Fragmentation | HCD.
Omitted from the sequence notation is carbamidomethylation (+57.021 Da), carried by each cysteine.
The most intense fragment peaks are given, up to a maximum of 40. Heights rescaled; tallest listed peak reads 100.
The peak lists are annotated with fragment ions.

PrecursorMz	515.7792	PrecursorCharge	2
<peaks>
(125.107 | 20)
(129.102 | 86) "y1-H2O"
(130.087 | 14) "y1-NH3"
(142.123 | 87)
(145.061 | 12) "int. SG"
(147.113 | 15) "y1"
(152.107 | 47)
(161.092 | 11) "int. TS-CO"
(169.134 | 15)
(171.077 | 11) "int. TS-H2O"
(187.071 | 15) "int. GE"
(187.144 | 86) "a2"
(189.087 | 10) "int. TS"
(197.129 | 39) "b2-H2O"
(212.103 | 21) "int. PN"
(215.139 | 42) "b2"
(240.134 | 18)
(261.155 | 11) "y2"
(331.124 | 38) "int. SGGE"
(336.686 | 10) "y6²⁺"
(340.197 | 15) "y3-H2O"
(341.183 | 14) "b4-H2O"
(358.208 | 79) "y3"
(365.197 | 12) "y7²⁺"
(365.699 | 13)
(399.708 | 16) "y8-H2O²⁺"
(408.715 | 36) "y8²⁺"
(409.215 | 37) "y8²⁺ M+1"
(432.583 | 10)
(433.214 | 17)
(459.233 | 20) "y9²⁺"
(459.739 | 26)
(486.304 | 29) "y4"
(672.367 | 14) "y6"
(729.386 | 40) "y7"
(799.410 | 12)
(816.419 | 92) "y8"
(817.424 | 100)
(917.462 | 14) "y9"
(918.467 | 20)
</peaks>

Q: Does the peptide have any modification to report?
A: No.

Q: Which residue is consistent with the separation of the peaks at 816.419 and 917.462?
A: The gap is 101.043, which matches threonine (T), residue mass 101.048.

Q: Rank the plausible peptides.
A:
1) LTSGGEKPNK (prob. 99%)

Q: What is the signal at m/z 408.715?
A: Identity of m/z 408.715: y8²⁺ - the last 8 residues (SGGEKPNK), charge 2+.